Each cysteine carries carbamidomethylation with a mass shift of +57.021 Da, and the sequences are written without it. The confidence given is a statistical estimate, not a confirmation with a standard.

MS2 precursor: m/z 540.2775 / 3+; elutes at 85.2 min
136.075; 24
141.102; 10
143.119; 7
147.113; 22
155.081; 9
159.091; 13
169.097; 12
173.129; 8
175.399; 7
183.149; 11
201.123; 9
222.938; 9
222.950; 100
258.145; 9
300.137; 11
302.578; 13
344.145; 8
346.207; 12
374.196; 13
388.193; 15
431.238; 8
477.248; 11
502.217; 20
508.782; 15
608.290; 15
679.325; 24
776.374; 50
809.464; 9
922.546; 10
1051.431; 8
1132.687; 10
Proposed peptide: LSSVEVDLPAMMAQK - 99%
Mass error: +0.0 ppm | Explained intensity: 40% | Cleavages seen: 7 of 14 | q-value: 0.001 | Measured neutral mass: 1617.811 Da
Assignments: 147.113 -> y1, 173.129 -> a2, 201.123 -> b2, 258.145 -> y2-NH3, 300.137 -> internal-PAM, 344.145 -> internal-EVD, 346.207 -> y3, 477.248 -> y4, 502.217 -> internal-PAMMA, 608.290 -> y5, 679.325 -> y6, 776.374 -> y7

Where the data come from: Sample source (organism): Cajanus cajan. The digestion used trypsin. The instrument used was Q Exactive HF.